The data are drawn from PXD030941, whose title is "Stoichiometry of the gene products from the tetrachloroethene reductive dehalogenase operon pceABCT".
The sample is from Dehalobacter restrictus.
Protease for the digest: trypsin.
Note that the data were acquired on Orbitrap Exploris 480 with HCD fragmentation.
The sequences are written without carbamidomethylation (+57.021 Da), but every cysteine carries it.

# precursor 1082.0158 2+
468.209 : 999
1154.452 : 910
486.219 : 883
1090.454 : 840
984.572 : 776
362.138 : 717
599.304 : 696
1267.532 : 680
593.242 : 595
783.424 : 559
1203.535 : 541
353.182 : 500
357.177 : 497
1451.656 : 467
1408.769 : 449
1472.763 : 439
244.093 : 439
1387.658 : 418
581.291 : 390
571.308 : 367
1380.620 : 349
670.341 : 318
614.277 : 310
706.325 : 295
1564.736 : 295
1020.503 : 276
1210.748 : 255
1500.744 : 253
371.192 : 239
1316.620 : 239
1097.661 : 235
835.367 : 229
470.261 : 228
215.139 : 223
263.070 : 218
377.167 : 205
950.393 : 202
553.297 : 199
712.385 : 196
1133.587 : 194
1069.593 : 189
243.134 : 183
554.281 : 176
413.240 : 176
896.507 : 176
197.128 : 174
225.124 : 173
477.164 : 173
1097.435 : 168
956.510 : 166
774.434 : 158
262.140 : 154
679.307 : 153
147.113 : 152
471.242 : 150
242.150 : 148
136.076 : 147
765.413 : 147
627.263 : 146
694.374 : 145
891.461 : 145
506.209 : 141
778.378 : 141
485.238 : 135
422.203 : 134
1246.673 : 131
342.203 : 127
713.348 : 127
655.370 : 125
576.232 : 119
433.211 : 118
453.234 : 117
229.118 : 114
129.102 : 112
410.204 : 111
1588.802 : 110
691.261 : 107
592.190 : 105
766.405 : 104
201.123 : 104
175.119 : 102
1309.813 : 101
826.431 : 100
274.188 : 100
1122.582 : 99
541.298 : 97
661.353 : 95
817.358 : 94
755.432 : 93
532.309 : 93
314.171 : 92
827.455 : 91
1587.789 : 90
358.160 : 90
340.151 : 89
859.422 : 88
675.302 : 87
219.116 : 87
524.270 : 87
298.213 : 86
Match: ELQDIIAILGM(ox)DELSEDDK
Conf.: 0.90
Chemical formula: C91H151N21O37S; Error: -6.0 ppm; Backbone bonds with an ion: 17 of 18; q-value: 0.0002; Protein: ATP synthase subunit beta (atpD, A0A857DMA9); Organism: Dehalobacter restrictus; Neutral mass: 2162.017 Da; Order taken from the database: E1-L2
Fragment ions: y_1-H2O = 129.102 | y_1 = 147.113 | internal LS = 201.123 | a_2 = 215.139 | b_2-H2O = 225.124 | internal DI = 229.118 | internal LQ = 242.150 | b_2 = 243.134 | internal QD = 244.093 | y_2 = 262.140 | internal M(ox)D = 263.070 | internal IIA = 298.213 | internal DEL-H2O = 340.151 | internal DII = 342.203 | b_3-H2O = 353.182 | internal LQD = 357.177 | internal DEL = 358.160 | b_3 = 371.192 | y_3 = 377.167 | internal DIIA = 413.240 | b_4-H2O = 468.209 | internal LQDI = 470.261 | b_4 = 486.219 | y_4 = 506.209 | a_5 = 571.308 | b_5-H2O = 581.291 | y_5 = 593.242 | b_5 = 599.304 | b_6-H2O = 694.374 | y_6 = 706.325 | b_6 = 712.385 | a_7 = 755.432 | b_7-H2O = 765.413 | b_7-NH3 = 766.405 | b_7 = 783.424 | y_7-H2O = 817.358 | y_7 = 835.367 | b_8 = 896.507 | y_8 = 950.393 | y_10-CH4SO = 1090.454 | y_9 = 1097.435 | y_10 = 1154.452 | y_11-CH4SO = 1203.535 | y_11 = 1267.532 | y_12-CH4SO = 1316.620 | y_12 = 1380.620 | y_13-CH4SO = 1387.658 | y_13 = 1451.656 | y_14-CH4SO = 1500.744 | y_14 = 1564.736